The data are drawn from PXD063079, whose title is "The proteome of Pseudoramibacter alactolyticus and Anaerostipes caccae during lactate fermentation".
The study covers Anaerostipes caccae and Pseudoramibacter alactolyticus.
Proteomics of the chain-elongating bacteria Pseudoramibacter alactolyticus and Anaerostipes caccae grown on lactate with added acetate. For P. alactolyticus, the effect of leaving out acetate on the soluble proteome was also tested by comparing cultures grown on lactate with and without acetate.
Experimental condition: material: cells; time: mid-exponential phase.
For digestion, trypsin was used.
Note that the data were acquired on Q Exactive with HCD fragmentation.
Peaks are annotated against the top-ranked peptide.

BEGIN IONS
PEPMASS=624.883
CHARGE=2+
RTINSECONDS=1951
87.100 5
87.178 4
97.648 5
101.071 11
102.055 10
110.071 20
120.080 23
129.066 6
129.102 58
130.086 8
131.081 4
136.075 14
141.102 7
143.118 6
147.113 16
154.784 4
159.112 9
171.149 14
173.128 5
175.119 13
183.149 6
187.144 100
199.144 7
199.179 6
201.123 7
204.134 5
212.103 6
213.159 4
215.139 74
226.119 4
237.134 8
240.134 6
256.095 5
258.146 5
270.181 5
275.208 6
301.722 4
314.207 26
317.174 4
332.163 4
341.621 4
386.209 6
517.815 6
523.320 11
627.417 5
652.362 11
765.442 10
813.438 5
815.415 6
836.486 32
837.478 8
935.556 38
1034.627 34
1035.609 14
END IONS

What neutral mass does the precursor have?
1247.751 Da, which is the difference m/z − 1.00728 multiplied by 2.

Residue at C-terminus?
Lysine [K].

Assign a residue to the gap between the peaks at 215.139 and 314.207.
The spacing of 99.068 matches valine (V), whose residue mass is 99.068.

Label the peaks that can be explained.
147.113 is y1 +K, 275.208 is y2 +K, 523.320 is y4 +TF, 652.362 is y5 +E, 765.442 is y6 +I, 836.486 is y7 +A, 935.556 is y8 +V, 1034.627 is y9 +V, 517.815 is y9++, 215.139 is b2 +TI, 314.207 is b3 +V, 129.102 is y1-H2O, 130.086 is y1-NH3, 187.144 is a2, 171.149 is int VV-CO, 199.144 is int VV, 213.159 is int IV, 270.181 is int VVA, 102.055 is imm(E), 120.080 is imm(F)

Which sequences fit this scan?
TIVVAIETFKK
Estimated probability: 99%
Close rivals: -